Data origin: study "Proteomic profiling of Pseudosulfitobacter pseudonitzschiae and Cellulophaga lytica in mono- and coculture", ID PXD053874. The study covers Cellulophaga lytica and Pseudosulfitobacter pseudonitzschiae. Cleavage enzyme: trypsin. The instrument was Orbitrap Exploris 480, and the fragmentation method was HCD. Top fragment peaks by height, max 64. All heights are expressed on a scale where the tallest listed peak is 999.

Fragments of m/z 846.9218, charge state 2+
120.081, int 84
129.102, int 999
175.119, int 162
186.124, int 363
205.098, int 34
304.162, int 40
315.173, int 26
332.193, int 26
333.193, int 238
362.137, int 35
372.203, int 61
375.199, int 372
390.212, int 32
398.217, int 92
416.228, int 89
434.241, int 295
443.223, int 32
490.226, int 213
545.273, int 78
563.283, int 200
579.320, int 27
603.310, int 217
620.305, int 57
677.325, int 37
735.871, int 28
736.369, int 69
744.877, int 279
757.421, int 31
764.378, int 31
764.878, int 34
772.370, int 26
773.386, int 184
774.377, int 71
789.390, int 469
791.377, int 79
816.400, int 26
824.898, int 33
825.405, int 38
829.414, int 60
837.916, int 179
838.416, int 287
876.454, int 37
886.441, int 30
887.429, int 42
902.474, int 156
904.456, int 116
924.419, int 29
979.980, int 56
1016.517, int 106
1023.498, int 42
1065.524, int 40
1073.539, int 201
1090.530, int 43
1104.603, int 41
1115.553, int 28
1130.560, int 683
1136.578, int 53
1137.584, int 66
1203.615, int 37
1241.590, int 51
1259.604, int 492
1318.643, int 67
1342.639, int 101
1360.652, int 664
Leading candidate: FGKTEGGNIWLDAER
Estimated confidence: very high
Other candidates: none
PTMs: none
Molecular formula: C75H113N21O24
Share of listed intensity explained: 79%
Backbone bonds with an ion: 14 of 14
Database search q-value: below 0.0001
Protein match: Tyrosine--tRNA ligase (tyrS, F0RE61)
Protein positions: 235-249
Neutral mass: 1691.829 Da
Annotation: 120.081 = immonium F, 175.119 = y1+, 186.124 = internal GK, 205.098 = b2+, 304.162 = y2+, 333.193 = b3+, 375.199 = y3+, 416.228 = b4-H2O+, 434.241 = b4+, 443.223 = y7-NH3++, 490.226 = y4+, 545.273 = b5-H2O+, 563.283 = b5+, 603.310 = y5+, 620.305 = b6+, 677.325 = b7+, 735.871 = y13-H2O++, 736.369 = y13-NH3++, 744.877 = y13++, 764.378 = y14-H2O++, 764.878 = y14-NH3++, 772.370 = y6-NH3+, 773.386 = y14++, 789.390 = y6+, 791.377 = b8+, 837.916 = prec-H2O++, 838.416 = prec-NH3++, 876.454 = a9+, 886.441 = b9-H2O+, 887.429 = b9-NH3+, 902.474 = y7+, 904.456 = b9+, 1016.517 = y8+, 1073.539 = y9+, 1090.530 = b10+, 1130.560 = y10+, 1203.615 = b11+, 1241.590 = y11-H2O+, 1259.604 = y11+, 1318.643 = b12+, 1342.639 = y12-H2O+, 1360.652 = y12+